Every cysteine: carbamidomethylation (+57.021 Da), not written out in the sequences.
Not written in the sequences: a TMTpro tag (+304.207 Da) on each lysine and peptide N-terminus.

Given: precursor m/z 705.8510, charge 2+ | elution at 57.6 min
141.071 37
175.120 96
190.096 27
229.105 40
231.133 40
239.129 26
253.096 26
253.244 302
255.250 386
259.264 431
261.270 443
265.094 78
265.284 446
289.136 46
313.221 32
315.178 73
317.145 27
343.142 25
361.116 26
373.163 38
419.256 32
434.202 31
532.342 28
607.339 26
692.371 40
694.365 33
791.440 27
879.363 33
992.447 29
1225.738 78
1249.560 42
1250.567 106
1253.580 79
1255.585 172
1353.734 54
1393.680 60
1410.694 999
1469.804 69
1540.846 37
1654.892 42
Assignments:
1410.694 parent
175.120 y1
692.371 b3
879.363 y8
419.256 b1
434.202 y4
992.447 y9
532.342 b2
791.440 b4
Call: NICVGESGDR (prob. 85%)
Molecular formula: C50[13C]7H96N16[15N]2O21S | Monoisotopic mass: 1409.6894 Da | Precursor mass error: -1.4 ppm | Explained intensity: 28% | Cleavages seen: 6 of 9 | Species: Cricetulus griseus | Precursor neutral mass: 1409.687 Da | Residues the ladder does not order: G5-E6, S7-D9

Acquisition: Sample source (organism): Cricetulus griseus. Peptides were produced with trypsin as the protease. Instrument for these spectra: timsTOF Pro.